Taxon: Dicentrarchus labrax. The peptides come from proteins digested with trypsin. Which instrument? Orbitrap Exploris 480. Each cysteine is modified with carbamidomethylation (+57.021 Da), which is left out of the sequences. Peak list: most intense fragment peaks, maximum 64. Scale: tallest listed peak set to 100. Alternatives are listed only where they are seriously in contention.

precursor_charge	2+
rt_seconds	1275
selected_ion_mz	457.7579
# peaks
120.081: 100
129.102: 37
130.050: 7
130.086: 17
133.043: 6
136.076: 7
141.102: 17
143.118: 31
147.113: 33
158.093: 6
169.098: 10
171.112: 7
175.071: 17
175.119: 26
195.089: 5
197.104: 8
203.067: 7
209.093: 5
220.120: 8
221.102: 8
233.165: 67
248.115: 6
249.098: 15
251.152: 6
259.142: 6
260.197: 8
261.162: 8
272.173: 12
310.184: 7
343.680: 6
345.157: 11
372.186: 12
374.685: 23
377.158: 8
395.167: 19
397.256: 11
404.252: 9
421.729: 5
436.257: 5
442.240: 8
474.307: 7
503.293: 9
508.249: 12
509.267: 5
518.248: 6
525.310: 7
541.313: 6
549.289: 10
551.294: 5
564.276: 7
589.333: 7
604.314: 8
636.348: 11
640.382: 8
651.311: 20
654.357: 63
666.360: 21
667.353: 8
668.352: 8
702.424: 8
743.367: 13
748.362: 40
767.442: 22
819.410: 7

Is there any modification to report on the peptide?
None.

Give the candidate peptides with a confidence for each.
FIEQHIK
Estimated confidence: 0.99

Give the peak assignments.
147.113 [y1], 260.197 [y2], 397.256 [y3], 525.310 [y4], 654.357 [y5], 767.442 [y6], 261.162 [b2], 129.102 [y1-H2O], 130.086 [y1-NH3], 636.348 [y5-H2O], 233.165 [a2], 377.158 [internal EQH-H2O], 395.167 [internal EQH], 508.249 [internal IEQH], 120.081 [immonium F]
Looks chimeric with: GRIDVVTR (2+, m/z 458.27): 175.119 [y1], 442.240 [b4], 474.307 [y4], 541.313 [b5], 589.333 [y5], 640.382 [b6]